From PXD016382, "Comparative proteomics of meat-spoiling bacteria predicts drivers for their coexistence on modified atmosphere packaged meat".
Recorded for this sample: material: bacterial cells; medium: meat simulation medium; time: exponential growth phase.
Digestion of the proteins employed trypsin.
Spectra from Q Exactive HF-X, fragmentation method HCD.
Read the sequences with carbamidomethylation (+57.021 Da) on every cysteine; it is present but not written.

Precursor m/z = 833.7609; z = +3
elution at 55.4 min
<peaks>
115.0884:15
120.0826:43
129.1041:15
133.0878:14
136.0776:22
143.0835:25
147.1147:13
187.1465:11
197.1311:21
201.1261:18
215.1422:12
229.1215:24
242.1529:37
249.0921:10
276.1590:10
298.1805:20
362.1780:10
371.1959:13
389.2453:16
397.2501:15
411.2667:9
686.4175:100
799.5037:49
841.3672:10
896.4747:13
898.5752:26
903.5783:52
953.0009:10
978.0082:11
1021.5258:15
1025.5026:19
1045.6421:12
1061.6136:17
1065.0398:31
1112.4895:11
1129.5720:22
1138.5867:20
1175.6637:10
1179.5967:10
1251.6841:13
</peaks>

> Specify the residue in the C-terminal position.
Lysine (K).

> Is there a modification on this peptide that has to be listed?
Nope.

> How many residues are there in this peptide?
23 residues long.

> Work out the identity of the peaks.
ion	m/z
a_2	115.0884
imm(F)	120.0826
y_1-H2O	129.1041
imm(Y)	136.0776
b_2	143.0835
y_1	147.1147
internal-TV	201.1261
internal-VE	229.1215
b_3	242.1529
y_2	276.1590
internal-PTV	298.1805
b_4	371.1959
y_3	389.2453
internal-VLPT	411.2667
y_6	686.4175
y_7	799.5037
y_16^2	896.4747
y_8	898.5752
y_17^2	978.0082
y_18^2	1021.5258
y_9	1045.6421
y_19^2	1065.0398
y_20^2	1129.5720

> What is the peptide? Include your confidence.
AAVESSYADGKMDEFVLPTVIEK (prob. 0.99)

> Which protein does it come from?
2,3-bisphosphoglycerate-independent phosphoglycerate mutase (gpmI, A0AAW9K1F3, Carnobacterium maltaromaticum), residues 218 to 240.

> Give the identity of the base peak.
The peak at m/z 686.4175 is assigned to y_6, which represents the last 6 residues (PTVIEK), charge 1+.